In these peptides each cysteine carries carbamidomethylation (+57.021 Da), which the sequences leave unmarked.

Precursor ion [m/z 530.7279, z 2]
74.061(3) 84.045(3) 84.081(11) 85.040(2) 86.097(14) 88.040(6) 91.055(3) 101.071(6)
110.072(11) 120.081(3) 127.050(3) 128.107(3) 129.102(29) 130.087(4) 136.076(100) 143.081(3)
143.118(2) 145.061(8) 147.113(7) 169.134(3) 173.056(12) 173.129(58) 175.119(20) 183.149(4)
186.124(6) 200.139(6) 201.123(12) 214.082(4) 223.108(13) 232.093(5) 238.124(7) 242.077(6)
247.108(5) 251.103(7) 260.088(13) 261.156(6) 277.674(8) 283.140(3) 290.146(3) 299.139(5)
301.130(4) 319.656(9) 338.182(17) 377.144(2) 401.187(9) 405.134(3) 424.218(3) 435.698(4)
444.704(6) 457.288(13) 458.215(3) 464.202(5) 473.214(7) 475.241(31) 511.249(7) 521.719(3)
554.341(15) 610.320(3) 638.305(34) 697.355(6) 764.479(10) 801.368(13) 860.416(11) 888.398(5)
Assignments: y1 +R at 175.119, y2 +Y at 338.182, y3 +H at 475.241, y4 +Y at 638.305, y4²⁺ at 319.656, y5 +Y at 801.368, y5²⁺ at 401.187, y6 +S at 888.398, y6²⁺ at 444.704, y7²⁺ +G at 473.214, b2 +DG at 173.056, b3 +S at 260.088, y3-NH3 at 458.215, y6-H2O²⁺ at 435.698, b3-H2O at 242.077, a1 at 88.040, a2 at 145.061, a3 at 232.093, parent-H2O²⁺ at 521.719, internal-SY-CO at 223.108, internal-SY at 251.103, internal-YH at 301.130, H immonium at 110.072, Y immonium at 136.076
Peptide: DGSYYHYR 99%
Modifications: none; Precursor error: +0.2 ppm; Protein: Putative membrane protein (PBR_0437, D8DUF7); Position in protein: 724-731; Precursor neutral mass: 1059.441 Da; Cleavage: one end was not made by the enzyme

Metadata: This one is from Segatella baroniae B14. Sample details: strain: B14; material: cells; medium: M2-B. Proteins were subjected to digestion with trypsin. Tandem mass spectra were obtained on Q Exactive HF by means of HCD fragmentation.